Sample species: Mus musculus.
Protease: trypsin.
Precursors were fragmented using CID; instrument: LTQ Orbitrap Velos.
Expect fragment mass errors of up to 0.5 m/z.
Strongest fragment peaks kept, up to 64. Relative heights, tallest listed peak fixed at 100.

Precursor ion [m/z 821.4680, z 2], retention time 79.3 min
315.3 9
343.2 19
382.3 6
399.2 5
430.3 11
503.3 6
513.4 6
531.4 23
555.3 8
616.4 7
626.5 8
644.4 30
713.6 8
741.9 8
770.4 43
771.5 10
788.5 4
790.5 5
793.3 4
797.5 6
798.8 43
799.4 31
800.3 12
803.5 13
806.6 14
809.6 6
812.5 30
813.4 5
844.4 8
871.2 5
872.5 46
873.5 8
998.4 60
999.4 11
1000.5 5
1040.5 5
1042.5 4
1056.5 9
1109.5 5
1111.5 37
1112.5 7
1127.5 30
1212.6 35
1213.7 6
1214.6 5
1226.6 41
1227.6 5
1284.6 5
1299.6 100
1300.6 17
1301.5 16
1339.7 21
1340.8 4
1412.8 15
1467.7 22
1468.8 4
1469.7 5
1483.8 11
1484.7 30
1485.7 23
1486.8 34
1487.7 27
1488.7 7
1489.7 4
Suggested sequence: (+229.16)-LSTLC(+125.05)PSAVLQR (confidence 99%)
Calculated mass: 1640.9123 Da
Source protein: Cullin-associated NEDD8-dissociated protein 1 (Cand1, Q6ZQ38)
Residues: 1130-1141
Order not shown by the fragments: P6-S7
Peak identities:
- a1, 315.3
- b1, 343.2
- y3-NH3, 399.2
- b2, 430.3
- a3, 503.3
- b3-H2O, 513.4
- b3, 531.4
- a4, 616.4
- b4-H2O, 626.5
- b4, 644.4
- y7, 770.4
- y7 13C, 771.5
- precursor-H2O(2+), 812.5
- a5, 844.4
- b5, 872.5
- b5 13C, 873.5
- y8, 998.4
- y8 13C, 999.4
- b7, 1056.5
- b8-H2O, 1109.5
- y9, 1111.5
- y9 13C, 1112.5
- b8, 1127.5
- y10, 1212.6
- y10 13C, 1213.7
- b9, 1226.6
- b9 13C, 1227.6
- y11, 1299.6
- y11 13C, 1300.6
- b10, 1339.7
- b10 13C, 1340.8
- b11, 1467.7
- b11 13C, 1468.8